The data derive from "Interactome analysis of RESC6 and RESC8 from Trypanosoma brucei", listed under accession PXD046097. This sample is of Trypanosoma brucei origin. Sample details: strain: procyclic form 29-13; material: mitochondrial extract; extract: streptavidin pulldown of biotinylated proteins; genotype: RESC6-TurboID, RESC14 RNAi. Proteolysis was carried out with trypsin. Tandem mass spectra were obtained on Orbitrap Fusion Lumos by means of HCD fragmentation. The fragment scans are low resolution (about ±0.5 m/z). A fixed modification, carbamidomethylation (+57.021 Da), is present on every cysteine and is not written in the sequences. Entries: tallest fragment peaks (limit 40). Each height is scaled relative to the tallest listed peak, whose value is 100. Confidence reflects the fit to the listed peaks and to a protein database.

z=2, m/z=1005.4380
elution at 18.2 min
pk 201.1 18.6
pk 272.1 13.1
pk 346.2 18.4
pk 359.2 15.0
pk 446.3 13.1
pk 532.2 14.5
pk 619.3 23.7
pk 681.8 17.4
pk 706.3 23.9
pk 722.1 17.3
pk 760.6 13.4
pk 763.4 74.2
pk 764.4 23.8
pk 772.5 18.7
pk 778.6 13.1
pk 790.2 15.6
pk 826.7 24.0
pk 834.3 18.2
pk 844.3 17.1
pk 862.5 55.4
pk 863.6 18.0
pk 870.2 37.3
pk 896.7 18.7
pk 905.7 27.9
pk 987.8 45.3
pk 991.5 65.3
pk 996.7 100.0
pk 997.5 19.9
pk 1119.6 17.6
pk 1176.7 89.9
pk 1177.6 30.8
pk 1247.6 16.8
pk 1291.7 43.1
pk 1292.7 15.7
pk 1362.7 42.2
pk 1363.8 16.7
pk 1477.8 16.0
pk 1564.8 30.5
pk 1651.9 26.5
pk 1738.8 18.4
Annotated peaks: 346.2 (y3), 532.2 (y5), 619.3 (y6), 706.3 (y7), 763.4 (y8), 862.5 (y9), 991.5 (y10), 1119.6 (y11), 1176.7 (y12), 1291.7 (y13), 1362.7 (y14), 681.8 (y14++), 1477.8 (y15), 1564.8 (y16), 1651.9 (y17), 826.7 (y17++), 1738.8 (y18), 870.2 (y18++), 905.7 (y19++), 201.1 (b2), 272.1 (b3), 359.2 (b4), 446.3 (b5), 834.3 (b9), 1247.6 (b13), 844.3 (y9-H2O), 996.7 (parent-H2O++), 764.4 (y8 M+1), 863.6 (y9 M+1), 1177.6 (y12 M+1), 1292.7 (y13 M+1), 1363.8 (y14 M+1)
Leading candidate: EAASSSDADGKEVGSSGEGNR, secure
Chemical formula: C76H124N26O38
Explained intensity: 86%
Protein: Guide RNA binding protein (Tb11.01.4860, Q382K8)
Position in protein: 30-50
Neutral mass: 2008.861 Da
Termini: one end was not made by the enzyme